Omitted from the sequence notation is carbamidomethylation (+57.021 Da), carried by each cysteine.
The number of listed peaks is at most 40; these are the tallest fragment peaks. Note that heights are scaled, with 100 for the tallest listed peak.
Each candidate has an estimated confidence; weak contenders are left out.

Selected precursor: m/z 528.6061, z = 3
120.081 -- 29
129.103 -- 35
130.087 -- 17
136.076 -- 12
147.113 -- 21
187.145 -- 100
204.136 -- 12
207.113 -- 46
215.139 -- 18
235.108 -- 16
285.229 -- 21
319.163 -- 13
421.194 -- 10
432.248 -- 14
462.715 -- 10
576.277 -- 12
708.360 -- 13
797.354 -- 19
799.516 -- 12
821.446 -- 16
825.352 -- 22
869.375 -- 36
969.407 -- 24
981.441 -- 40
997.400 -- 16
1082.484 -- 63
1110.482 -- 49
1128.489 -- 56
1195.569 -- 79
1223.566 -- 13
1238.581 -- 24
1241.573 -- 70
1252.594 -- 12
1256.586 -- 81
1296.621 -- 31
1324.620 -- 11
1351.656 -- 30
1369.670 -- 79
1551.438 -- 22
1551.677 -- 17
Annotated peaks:
147.113 → y(1)
1256.586 → y(11)
1369.670 → y(12)
215.139 → b(2)
869.375 → b(8)
1195.569 → b(11)
1324.620 → b(12)
129.103 → y(1)-H2O
130.087 → y(1)-NH3
1238.581 → y(11)-H2O
1351.656 → y(12)-H2O
187.145 → a(2)
1296.621 → a(12)
136.076 → imm(Y)
Sequences that fit:
- TLIGGYPELVNELK plus a calcium ion in place of two protons (+37.947 Da), site not determined | 40%
- another sequence or form | 60%

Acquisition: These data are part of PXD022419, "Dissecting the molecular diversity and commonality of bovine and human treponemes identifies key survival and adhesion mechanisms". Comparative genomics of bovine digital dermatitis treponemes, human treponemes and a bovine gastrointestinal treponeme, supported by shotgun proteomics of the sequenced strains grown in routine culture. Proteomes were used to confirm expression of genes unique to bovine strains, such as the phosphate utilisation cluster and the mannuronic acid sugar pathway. Sample conditions: organism: Treponema phagedenis; material: cell pellet. The proteins underwent trypsin digestion. Instrument of acquisition: Q Exactive.